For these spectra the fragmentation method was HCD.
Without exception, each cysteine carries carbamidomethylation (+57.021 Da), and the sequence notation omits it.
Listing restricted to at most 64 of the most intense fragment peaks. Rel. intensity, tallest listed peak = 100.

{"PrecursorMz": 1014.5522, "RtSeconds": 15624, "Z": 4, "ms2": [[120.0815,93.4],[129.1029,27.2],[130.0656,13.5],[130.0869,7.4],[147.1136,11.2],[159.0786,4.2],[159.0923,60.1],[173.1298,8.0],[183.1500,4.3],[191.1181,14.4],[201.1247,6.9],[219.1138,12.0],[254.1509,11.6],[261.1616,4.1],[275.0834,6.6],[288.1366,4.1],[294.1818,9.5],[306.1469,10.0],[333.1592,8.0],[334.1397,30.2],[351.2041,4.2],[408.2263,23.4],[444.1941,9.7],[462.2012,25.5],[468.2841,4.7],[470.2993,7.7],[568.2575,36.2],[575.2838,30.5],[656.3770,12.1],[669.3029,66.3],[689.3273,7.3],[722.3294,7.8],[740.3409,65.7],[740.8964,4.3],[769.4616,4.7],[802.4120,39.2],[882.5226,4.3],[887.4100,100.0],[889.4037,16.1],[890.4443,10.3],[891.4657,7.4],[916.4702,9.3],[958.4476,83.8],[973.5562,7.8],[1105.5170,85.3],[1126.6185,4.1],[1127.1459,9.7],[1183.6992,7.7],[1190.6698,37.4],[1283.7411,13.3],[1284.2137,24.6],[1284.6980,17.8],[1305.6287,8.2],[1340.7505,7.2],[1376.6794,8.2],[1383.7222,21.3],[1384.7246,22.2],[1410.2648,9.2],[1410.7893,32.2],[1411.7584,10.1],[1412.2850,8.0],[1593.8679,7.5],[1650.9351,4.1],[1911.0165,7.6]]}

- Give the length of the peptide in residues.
  The peptide has 36 residues.

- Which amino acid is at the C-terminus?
  Lysine [K].

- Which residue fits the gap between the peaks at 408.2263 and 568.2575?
  The residue matching the gap of 160.0312 is cysteine (C) with carbamidomethylation, residue mass 160.0306.

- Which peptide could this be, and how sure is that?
  (+42.01)-SGFQINLNPLKEPLGFIKVLEWIASIFAFATCGGFK
Probability correct: 0.99

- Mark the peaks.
  120.0815 is imm(F); 129.1029 is y1-H2O; 130.0869 is y1-NH3; 147.1136 is y1; 159.0786 is a2; 159.0923 is imm(W); 173.1298 is internal SI-CO; 191.1181 is internal FA-CO; 201.1247 is internal SI; 219.1138 is internal FA; 261.1616 is internal FI; 275.0834 is internal CGG; 294.1818 is y2; 306.1469 is a3; 333.1592 is internal GFQ; 334.1397 is b3; 351.2041 is y3; 408.2263 is y4; 444.1941 is b4-H2O; 462.2012 is b4; 468.2841 is internal PLKE; 470.2993 is internal KVLE; 568.2575 is y5; 575.2838 is b5; 669.3029 is y6; 689.3273 is b6; 722.3294 is y7-H2O; 740.3409 is y7; 740.8964 is b13++; 802.4120 is b7; 887.4100 is y8; 958.4476 is y9; 1105.5170 is y10; 1190.6698 is b21++; 1305.6287 is y12; 1376.6794 is y13; 1383.7222 is b12; 1384.7246 is b12 isotope; 1410.7893 is b25-NH3++; 1593.8679 is b14

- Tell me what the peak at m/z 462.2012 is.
  m/z 462.2012, ion b4, the first 4 residues (SGFQ), charge 1+.